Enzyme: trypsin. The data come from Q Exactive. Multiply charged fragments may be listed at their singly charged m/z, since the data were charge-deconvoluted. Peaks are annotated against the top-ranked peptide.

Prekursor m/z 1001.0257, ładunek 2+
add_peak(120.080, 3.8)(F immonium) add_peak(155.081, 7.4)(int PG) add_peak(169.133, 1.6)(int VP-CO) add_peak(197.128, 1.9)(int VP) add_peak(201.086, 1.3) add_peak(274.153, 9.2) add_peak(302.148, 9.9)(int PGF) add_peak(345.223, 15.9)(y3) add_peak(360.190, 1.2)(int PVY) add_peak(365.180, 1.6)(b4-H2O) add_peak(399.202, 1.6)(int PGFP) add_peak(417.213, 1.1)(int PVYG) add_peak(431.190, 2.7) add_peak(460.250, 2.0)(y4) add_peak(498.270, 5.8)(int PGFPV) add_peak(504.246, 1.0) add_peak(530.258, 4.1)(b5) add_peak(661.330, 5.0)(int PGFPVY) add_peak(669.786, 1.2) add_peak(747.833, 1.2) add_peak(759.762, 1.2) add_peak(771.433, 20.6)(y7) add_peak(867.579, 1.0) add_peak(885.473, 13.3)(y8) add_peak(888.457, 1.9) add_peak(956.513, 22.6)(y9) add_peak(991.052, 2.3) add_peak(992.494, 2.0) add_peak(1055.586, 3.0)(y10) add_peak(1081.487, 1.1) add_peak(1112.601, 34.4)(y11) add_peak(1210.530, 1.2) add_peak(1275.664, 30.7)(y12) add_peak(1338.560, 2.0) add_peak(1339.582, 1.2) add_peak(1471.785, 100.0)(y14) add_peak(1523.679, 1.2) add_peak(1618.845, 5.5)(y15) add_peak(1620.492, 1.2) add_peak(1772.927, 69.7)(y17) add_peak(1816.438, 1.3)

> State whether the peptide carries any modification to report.
Nope.

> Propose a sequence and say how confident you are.
EVPGFPVYGVANPTIDGIR (0.99)

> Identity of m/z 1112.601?
The peak at m/z 1112.601 comes from y11, that is, the last 11 residues (GVANPTIDGIR), charge 1+.